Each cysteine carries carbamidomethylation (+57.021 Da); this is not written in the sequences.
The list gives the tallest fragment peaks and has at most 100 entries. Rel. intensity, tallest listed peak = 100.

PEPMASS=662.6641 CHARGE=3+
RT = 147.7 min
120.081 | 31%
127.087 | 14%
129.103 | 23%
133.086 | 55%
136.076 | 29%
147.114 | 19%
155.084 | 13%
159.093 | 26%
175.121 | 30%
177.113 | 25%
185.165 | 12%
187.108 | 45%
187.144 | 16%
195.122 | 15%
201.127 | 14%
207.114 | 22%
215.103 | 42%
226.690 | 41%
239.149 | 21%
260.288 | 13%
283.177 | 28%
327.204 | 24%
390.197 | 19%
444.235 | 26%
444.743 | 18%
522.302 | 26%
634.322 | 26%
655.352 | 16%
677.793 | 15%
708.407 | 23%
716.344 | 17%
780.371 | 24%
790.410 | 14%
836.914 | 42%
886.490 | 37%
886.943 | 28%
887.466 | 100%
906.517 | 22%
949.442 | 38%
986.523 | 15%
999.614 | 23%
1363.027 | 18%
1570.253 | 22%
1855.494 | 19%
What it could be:
  DVVLQWGEMPTSVAYIR and a sodium ion in place of a proton (+21.982 Da), position not fixed by the fragments - 90%
Protein: Mitogen-activated protein kinase kinase kinase kinase 4 (MAP4K4, O95819)
Protein positions: 1153-1169
Taxon: Homo sapiens
Measured neutral mass: 1984.970 Da
Peak labels:
- 136.076: imm. Y
- 159.093: imm. W
- 175.121: y1
- 187.108: a2
- 215.103: b2
- 522.302: y4
- 708.407: y6
- 716.344: y12(2+)
- 780.371: y13(2+)
- 836.914: y14(2+)
- 906.517: y8
- 949.442: b8

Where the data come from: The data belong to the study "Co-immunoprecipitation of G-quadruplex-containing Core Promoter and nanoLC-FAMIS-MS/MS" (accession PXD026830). The sample was prepared from Homo sapiens. Experimental condition: strain: HEK293T; material: nuclear extract; extract: pull-down with biotinylated G4-containing core promoter DNA; treatment: vehicle (DMSO). Digestion protease: trypsin. Instrument used: Orbitrap Exploris 480. Fragmentation used: HCD.